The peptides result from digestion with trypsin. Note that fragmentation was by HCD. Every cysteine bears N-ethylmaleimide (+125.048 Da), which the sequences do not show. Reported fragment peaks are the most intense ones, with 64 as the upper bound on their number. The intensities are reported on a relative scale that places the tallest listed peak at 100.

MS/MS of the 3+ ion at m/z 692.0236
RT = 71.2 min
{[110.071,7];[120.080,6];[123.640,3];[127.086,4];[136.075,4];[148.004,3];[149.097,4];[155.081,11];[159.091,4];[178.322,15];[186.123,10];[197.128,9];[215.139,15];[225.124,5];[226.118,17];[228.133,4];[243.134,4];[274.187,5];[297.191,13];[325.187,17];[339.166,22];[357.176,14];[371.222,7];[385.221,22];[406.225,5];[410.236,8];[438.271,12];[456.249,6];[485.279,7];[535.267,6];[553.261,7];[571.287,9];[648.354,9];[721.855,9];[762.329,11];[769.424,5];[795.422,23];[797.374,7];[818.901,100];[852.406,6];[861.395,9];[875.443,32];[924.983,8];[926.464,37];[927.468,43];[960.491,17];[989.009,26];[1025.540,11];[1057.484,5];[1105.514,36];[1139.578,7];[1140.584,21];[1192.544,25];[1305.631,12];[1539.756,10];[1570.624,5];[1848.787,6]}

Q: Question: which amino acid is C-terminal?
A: R (arginine).

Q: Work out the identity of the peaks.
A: 274.187 (y2 +VR); 762.329 (y6); 861.395 (y7 +V); 1105.514 (y9 +PF); 553.261 (y9²⁺); 1192.544 (y10 +S); 1305.631 (y11 +L); 721.855 (y12²⁺ +H); 1539.756 (y13 +P); 818.901 (y14²⁺ +P); 875.443 (y15²⁺ +L); 924.983 (y16²⁺ +V); 960.491 (y17²⁺ +A); 989.009 (y18²⁺ +G); 155.081 (b2 +PG); 226.118 (b3 +A); 325.187 (b4 +V); 438.271 (b5 +L); 385.221 (b8²⁺ +PPH); 485.279 (b10²⁺ +LS); 127.086 (a2); 297.191 (a4); 228.133 (GAV internal); 110.071 (H immonium); 120.080 (F immonium)

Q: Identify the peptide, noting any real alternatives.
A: PGAVLPPHLSPFVDEDEVR
Conf.: confident